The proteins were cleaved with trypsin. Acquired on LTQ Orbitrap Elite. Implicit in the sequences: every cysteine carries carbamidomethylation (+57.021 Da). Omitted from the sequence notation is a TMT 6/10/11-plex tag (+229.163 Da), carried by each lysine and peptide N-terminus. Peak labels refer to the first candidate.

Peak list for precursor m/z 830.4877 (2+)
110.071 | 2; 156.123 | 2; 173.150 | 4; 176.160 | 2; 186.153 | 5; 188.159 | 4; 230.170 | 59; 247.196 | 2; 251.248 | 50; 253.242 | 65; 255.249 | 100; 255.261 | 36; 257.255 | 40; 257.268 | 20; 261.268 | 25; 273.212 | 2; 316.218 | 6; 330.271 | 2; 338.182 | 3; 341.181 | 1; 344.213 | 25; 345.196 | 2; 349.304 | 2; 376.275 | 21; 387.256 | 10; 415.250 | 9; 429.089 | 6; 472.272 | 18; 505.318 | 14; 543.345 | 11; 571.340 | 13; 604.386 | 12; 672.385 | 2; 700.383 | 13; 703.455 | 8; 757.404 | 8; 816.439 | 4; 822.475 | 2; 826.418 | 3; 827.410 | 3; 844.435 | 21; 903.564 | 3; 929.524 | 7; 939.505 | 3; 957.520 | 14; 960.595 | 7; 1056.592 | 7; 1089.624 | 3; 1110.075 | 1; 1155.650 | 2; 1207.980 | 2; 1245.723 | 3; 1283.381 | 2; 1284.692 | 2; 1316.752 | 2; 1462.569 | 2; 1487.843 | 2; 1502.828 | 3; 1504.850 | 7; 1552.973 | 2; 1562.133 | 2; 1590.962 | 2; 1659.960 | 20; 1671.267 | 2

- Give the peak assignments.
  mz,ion
376.275,y1
505.318,y2
604.386,y3
703.455,y4
903.564,y6
960.595,y7
1245.723,y10
1316.752,y11
344.213,b1
415.250,b2
472.272,b3
571.340,b4
700.383,b5
757.404,b6
844.435,b7
957.520,b8
1056.592,b9
1155.650,b10
1284.692,b11
826.418,b7-H2O
827.410,b7-NH3
939.505,b8-H2O
316.218,a1
387.256,a2
543.345,a4
672.385,a5
816.439,a7
929.524,a8
1659.960,parent
230.170,tag ion

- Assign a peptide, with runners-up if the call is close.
  NAGVEGSLVVEK
Match confidence: confident, 99%

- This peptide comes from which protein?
  60 kDa heat shock protein, mitochondrial (A0A3Q2DP15), residues 482 to 493; number of other genes with the same peptide: 1.

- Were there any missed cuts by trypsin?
  Zero.